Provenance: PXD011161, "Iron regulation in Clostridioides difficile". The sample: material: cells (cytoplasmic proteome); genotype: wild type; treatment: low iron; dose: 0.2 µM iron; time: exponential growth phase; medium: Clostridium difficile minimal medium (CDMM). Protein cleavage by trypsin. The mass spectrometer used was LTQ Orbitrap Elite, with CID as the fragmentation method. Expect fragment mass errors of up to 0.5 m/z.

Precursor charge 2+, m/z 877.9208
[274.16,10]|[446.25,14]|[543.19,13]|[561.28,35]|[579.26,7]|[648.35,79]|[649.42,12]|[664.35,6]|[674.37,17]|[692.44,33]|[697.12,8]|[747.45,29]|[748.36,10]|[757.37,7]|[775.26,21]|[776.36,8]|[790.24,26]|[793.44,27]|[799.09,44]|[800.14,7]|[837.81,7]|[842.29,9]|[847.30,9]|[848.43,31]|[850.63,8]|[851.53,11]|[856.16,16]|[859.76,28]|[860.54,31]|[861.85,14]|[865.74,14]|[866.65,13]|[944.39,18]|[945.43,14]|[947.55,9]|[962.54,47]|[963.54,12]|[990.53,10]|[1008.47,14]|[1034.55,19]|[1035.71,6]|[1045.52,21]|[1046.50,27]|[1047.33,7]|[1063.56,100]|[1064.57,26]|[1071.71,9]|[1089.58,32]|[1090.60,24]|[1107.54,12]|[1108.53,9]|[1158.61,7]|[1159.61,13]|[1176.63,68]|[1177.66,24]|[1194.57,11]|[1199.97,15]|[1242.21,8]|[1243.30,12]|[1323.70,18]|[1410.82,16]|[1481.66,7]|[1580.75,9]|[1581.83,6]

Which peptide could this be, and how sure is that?
SAWSFITNTVSDGDVR [near certain, 99%]

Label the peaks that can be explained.
274.16 y2, 446.25 y4, 561.28 y5, 648.35 y6, 747.45 y7, 848.43 y8, 962.54 y9, 1063.56 y10, 1176.63 y11, 1323.70 y12, 1410.82 y13, 799.09 y14²⁺, 579.26 b5, 692.44 b6, 793.44 b7, 1008.47 b9, 1107.54 b10, 1194.57 b11, 1481.66 b14, 1580.75 b15, 1045.52 y10-H2O, 1046.50 y10-NH3, 1158.61 y11-H2O, 1159.61 y11-NH3, 697.12 y13-H2O²⁺, 674.37 b6-H2O, 990.53 b9-H2O, 1089.58 b10-H2O, 664.35 a6, 649.42 y6 M+1, 748.36 y7 M+1, 963.54 y9 M+1, 1047.33 y10-NH3 M+1, 1064.57 y10 M+1, 1108.53 b10 M+1, 1177.66 y11 M+1, 1581.83 b15 M+1